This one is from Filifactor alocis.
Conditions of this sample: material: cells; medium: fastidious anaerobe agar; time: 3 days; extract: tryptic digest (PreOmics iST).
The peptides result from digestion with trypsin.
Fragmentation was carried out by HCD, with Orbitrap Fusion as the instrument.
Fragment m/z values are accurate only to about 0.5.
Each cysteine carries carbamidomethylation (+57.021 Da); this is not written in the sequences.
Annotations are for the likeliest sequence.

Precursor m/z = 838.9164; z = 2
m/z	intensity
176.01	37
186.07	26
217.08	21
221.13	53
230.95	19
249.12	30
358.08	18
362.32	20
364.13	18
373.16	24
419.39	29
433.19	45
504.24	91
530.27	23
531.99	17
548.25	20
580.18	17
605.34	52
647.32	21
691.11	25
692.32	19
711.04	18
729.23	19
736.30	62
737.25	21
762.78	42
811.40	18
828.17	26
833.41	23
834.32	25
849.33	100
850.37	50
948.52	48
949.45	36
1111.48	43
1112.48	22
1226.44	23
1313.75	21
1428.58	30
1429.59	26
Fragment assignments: y4 = 504.24; y5 = 605.34; y6 = 736.30; y7 = 849.33; y8 = 948.52; y9 = 1111.48; y10 = 1226.44; y11 = 1313.75; y12 = 1428.58; b2 = 249.12; b3 = 364.13; b6 = 729.23; b7 = 828.17; b2-H2O = 230.95; b4-H2O = 433.19; b5-H2O = 548.25; b6-H2O = 711.04; a2 = 221.13; y6+i = 737.25; y7+i = 850.37; y8+i = 949.45; y9+i = 1112.48; y12+i = 1429.59
Sequence: FTDSDYVIMTPLFK (0.99)
Theoretical neutral mass: 1675.8167 Da; Error: +0.9 ppm; Intensity explained: 68%; Backbone bonds with an ion: 9 of 13; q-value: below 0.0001; Protein: Uncharacterized protein (HMPREF0389_01322, D6GT84); Location: 251-264; Protein's organism: Filifactor alocis; Measured neutral mass: 1675.818 Da; Order not shown by the fragments: F1-T2, P11-K14